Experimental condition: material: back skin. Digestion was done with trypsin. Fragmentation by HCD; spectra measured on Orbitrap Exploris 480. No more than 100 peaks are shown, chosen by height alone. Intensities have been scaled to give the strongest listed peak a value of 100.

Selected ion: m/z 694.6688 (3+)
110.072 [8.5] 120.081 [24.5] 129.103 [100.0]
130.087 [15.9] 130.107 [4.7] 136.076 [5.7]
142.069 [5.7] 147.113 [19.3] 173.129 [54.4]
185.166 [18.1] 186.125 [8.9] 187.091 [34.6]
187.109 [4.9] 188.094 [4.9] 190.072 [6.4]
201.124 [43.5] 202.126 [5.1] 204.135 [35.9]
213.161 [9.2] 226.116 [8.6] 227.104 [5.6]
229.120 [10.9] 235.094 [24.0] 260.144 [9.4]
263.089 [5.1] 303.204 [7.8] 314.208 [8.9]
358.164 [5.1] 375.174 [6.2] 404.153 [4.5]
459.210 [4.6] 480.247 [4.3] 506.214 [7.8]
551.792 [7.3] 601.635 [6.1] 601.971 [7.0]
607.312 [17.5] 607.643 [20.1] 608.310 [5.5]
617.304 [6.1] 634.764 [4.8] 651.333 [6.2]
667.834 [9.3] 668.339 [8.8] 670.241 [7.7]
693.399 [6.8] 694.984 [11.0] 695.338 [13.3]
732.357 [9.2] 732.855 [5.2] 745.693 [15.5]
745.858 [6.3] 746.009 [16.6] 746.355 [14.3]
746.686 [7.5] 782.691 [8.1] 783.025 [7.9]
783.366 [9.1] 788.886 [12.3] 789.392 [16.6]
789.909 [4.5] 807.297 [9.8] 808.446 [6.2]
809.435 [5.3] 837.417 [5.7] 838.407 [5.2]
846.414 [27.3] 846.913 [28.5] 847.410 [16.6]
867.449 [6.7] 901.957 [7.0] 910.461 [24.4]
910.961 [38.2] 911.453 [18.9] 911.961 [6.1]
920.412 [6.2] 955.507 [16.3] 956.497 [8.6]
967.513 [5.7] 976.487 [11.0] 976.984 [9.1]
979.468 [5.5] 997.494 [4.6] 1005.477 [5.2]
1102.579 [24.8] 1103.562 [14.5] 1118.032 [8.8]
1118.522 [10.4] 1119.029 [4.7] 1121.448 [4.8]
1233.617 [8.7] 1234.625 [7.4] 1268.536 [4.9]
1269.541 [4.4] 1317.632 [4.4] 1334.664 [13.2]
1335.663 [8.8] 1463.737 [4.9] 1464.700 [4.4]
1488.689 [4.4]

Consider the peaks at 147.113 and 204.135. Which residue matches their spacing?
Measured gap 57.022 versus residue mass 57.021: a match to glycine (G).

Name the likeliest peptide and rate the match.
MMKDLETMFFDRSFVGK
Confidence in the match: 0.99

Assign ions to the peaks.
147.113: y1
204.135: y2
303.204: y3
808.446: y7
955.507: y8
1102.579: y9
551.792: y9²⁺
1233.617: y10
617.304: y10²⁺
1334.664: y11
667.834: y11²⁺
732.357: y12²⁺
788.886: y13²⁺
846.414: y14²⁺
910.461: y15²⁺
607.312: y15³⁺
263.089: b2
506.214: b4
129.103: y1-H2O
130.087: y1-NH3
186.125: y2-H2O
187.109: y2-NH3
1317.632: y11-NH3
837.417: y14-H2O²⁺
901.957: y15-NH3²⁺
187.091: b3-H2O²⁺
235.094: a2
358.164: int. DLE
375.174: int. MKD
459.210: int. DLET
120.081: immonium F
130.107: y1-H2O isotope
607.643: y15³⁺ isotope
668.339: y11²⁺ isotope
732.855: y12²⁺ isotope
789.392: y13²⁺ isotope
846.913: y14²⁺ isotope
847.410: y14²⁺ 2nd isotope
910.961: y15²⁺ isotope
1234.625: y10 isotope
1335.663: y11 isotope